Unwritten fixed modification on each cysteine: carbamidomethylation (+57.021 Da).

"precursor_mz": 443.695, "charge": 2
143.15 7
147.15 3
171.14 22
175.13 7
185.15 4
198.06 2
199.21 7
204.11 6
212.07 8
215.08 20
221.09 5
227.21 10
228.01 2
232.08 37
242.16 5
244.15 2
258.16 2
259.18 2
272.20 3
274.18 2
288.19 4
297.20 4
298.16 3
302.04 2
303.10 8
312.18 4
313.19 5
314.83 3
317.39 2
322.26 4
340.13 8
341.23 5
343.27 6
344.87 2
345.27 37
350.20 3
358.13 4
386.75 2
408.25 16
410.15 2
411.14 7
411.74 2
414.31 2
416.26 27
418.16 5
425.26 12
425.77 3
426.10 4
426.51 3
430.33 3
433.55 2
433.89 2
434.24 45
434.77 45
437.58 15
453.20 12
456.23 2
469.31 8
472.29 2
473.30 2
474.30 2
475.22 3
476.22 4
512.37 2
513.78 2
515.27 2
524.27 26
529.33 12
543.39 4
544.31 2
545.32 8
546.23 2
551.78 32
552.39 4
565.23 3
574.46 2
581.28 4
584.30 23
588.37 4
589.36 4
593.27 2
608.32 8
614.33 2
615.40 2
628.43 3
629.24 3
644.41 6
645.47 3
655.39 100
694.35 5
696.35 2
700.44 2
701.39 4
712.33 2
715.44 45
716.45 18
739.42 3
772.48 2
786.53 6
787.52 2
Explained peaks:
175.13	y1 +R
322.26	y2 +F
469.31	y3 +F
584.30	y4 +D
655.39	y5 +A
408.25	y6²⁺ +C
232.08	b2 +AC
303.10	b3 +A
418.16	b4 +D
565.23	b5 +F
712.33	b6 +F
215.08	b2-NH3
694.35	b6-H2O
204.11	a2
434.77	precursor-H2O²⁺
Sequence: ACADFFR
Conf.: 99%
Elemental formula: C39H55N11O11S
Monoisotopic mass: 885.3803 Da
Share of listed intensity explained: 34%
Bond coverage: 6 of 6
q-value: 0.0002
Organism: Prymnesium parvum
Measured neutral mass: 885.375 Da

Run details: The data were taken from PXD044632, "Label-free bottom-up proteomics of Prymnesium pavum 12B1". Sample organism: Prymnesium parvum. The sample: strain: 12B1; material: lyophilized cell pellet; extract: tryptic peptides (urea/SDS lysate). enzyme=trypsin. MS instrument: Orbitrap Fusion | fragmentation: CID. Fragment tolerance: 0.5 m/z.